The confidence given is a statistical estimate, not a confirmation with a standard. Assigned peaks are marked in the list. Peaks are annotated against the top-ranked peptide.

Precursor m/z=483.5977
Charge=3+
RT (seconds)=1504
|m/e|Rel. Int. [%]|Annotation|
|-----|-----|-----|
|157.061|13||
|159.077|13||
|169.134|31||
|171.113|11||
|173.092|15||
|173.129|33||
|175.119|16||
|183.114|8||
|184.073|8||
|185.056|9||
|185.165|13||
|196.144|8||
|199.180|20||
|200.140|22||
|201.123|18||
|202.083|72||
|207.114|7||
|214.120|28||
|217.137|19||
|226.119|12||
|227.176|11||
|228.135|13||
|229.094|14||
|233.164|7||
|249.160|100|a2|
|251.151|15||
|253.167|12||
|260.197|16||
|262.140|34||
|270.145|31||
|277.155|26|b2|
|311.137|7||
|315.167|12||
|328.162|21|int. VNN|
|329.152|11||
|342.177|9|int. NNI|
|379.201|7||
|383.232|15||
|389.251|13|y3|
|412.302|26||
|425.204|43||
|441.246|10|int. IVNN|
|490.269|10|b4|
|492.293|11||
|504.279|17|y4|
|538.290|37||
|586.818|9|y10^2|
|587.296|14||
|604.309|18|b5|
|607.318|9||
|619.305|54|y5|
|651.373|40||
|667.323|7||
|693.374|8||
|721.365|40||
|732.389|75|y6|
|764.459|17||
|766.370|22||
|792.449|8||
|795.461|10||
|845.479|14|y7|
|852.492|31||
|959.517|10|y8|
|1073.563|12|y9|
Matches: {"YIVNNIIDDNKK": "99%"}
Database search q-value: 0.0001
Precursor neutral mass: 1447.771 Da

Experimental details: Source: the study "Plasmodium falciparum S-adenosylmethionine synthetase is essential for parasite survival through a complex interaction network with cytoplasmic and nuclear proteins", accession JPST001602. Experimental condition: organism: Plasmodium falciparum; strain: NF54; extract: streptavidin pull-down of biotinylated proteins; method: nanoLC-MS/MS Orbitrap Exploris 480 DDA positive mode. The digesting enzyme was trypsin. Fragmentation type: HCD.